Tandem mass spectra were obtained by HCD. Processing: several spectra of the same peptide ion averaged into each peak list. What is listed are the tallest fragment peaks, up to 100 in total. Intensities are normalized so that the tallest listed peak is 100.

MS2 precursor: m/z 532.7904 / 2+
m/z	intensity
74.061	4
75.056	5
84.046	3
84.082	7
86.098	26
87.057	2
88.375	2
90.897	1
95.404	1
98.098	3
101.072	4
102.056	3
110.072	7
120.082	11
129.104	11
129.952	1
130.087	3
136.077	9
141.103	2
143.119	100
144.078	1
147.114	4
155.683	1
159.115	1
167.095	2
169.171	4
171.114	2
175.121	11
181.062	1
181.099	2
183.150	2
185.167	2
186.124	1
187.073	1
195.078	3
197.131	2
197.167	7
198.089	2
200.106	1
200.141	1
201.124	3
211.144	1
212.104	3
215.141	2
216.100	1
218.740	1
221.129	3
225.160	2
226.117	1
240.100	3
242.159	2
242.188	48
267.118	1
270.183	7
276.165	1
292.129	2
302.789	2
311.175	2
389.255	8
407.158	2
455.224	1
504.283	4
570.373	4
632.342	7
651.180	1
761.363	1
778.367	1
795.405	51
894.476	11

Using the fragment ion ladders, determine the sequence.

The precursor at m/z 532.7904 with charge 2+ has a neutral mass of 1063.566 Da.

y ions, from the C-terminus, starting at water plus a proton (19.018):
y1 175.121: +156.103 = R
y2 276.165: +101.044 = T
y3 389.255: +113.090 = L/I
y4 504.283: +115.028 = D
y5 632.342: +128.059 = Q
y6 795.405: +163.063 = Y
y7 894.476: +99.071 = V
From: last y ion; to: whole peptide (MH+); difference: 170.10 = tentatively A + V, or G + L/I, order unknown

The b ladder begins at 1.007 (a proton) and is read from the N-terminus:
b? 171.114: +170.107 = tentatively A + V, or G + L/I, order unknown
b? 270.183: +99.069 = V

That gives [170.107]VYQDLTR; these steps do not settle the rest. Any L could be I.

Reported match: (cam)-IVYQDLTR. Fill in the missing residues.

170.107 = (cam)-I (calculated 170.106)
Whole peptide: calculated 1063.566 Da, measured 1063.566.

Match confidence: 0.99
Peak identities:
| m/z | ion |
|---|---|
| 74.061 | imm T |
| 84.046 | imm Q-NH3 |
| 86.098 | imm L/I |
| 101.072 | imm Q |
| 136.077 | imm Y |
| 143.119 | a1 |
| 171.114 | b1 |
| 175.121 | y1 |
| 197.131 | internal LT-H2O |
| 215.141 | internal LT |
| 242.188 | a2 |
| 270.183 | b2 |
| 276.165 | y2 |
| 292.129 | internal YQ |
| 389.255 | y3 |
| 407.158 | internal YQD |
| 504.283 | y4 |
| 632.342 | y5 |
| 795.405 | y6 |
| 894.476 | y7 |